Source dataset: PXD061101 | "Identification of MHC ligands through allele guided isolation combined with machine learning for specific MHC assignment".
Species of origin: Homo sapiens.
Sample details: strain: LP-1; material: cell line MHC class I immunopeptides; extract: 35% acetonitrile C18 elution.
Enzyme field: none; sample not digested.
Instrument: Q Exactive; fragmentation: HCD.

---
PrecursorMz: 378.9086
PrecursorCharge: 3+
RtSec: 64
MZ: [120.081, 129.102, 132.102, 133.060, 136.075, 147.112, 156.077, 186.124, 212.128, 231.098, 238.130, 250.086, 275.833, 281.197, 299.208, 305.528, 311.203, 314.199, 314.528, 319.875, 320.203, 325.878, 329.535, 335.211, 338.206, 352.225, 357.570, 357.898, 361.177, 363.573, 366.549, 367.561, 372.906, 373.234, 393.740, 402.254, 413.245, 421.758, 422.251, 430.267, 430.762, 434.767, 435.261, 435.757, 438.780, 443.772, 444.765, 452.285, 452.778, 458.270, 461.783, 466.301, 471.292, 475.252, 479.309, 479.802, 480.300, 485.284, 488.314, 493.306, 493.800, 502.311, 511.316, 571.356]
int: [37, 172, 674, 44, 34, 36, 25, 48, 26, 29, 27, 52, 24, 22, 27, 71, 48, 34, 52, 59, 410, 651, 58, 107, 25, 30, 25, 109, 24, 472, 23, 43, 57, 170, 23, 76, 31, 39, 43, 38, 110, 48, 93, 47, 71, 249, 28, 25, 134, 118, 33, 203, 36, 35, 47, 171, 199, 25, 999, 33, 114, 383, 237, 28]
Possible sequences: {"KRFSRKTVL": 0.98}
Mods: none
Chemical formula: C51H91N17O12
Explained intensity: 27%
Bonds covered: 5 of 8
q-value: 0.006
Species: Homo sapiens
Order not shown by the fragments: K1-F3, S4-R5
Assignments:
ion	m/z
y1	132.102
b8(2+)	502.311
b7-H2O(2+)	443.772
parent-NH3(3+)	373.234
b7(2+)	452.778
b8-NH3(2+)	493.800
b6(2+)	402.254
parent-H2O(3+)	372.906
imm. F	120.081
b8-H2O(2+)	493.306
y6(2+)	352.225
b5(2+)	338.206
b6-NH3(2+)	393.740